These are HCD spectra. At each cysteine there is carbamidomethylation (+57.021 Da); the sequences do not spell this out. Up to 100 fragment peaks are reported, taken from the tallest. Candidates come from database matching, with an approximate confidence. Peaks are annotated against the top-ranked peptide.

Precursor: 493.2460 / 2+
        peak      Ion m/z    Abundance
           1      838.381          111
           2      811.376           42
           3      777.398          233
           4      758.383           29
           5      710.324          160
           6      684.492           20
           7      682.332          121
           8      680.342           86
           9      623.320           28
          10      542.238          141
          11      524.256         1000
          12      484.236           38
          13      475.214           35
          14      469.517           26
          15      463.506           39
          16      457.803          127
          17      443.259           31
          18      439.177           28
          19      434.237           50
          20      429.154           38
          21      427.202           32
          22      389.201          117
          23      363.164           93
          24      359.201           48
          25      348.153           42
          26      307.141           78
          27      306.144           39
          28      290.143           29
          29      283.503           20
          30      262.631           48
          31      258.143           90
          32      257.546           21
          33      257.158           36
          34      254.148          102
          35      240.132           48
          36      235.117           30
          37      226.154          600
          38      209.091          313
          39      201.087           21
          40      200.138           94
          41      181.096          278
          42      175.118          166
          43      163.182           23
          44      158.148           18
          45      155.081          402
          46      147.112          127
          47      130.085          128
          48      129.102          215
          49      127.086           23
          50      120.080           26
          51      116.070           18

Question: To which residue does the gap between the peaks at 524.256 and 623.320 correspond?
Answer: Here the gap is 99.064, a match for valine (V) with its residue mass of 99.068.

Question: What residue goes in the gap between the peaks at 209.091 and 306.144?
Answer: It works out to 97.053, which fits proline (P) (residue mass 97.053).

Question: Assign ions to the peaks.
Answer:
175.118 y1
290.143 y2
427.202 y3
524.256 y4
262.631 y4²⁺
623.320 y5
680.342 y6
777.398 y7
389.201 y7²⁺
209.091 b2
306.144 b3
363.164 b4
811.376 b8
181.096 a2
484.236 precursor-H2O²⁺
127.086 internal PG-CO
155.081 internal PG
235.117 internal PH
254.148 internal PGV

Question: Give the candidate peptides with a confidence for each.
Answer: [Gln->pyro-Glu]-QPPGVPHDR
Confidence: 99%

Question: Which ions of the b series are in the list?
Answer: b2, b3, b4 and b8.

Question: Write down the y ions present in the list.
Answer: y1, y2, y3, y4, y5, y6 and y7.

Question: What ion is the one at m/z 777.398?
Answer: m/z: 777.398 | Ion: y7 | Description: the last 7 residues (PGVPHDR), charge 1+

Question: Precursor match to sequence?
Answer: The m/z should be 493.2461 in theory, so the error is -0.3 ppm.